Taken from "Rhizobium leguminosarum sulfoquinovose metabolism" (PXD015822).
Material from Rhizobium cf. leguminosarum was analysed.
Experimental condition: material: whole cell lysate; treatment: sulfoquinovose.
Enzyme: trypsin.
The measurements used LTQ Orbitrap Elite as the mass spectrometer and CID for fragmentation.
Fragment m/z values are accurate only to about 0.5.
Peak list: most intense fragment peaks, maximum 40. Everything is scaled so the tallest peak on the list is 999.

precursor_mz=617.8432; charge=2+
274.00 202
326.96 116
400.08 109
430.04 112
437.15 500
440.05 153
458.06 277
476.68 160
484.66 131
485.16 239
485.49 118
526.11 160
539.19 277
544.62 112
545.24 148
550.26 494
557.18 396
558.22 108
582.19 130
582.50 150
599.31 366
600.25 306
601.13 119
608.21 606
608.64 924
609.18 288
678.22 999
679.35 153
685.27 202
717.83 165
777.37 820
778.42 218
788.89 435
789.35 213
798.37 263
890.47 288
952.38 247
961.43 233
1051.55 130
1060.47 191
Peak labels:
274.00 y2+
437.15 y3+
550.26 y4+
678.22 y5+
777.37 y6+
890.47 y7+
582.50 y10++
458.06 b5+
557.18 b6+
685.27 b7+
798.37 b8+
961.43 b9+
1060.47 b10+
326.96 b4-H2O+
440.05 b5-H2O+
539.19 b6-H2O+
608.64 precursor-H2O++
558.22 b6+ M+1
679.35 y5+ M+1
778.42 y6+ M+1
Rank 1: AGSELVQLYVR
Confidence: near certain
Runners-up: none
Mods: none
Chemical formula: C55H91N15O17
Monoisotopic mass: 1233.6717 Da
Mass error: +0.1 ppm
Bonds covered: 8 of 10
Observed mass: 1233.672 Da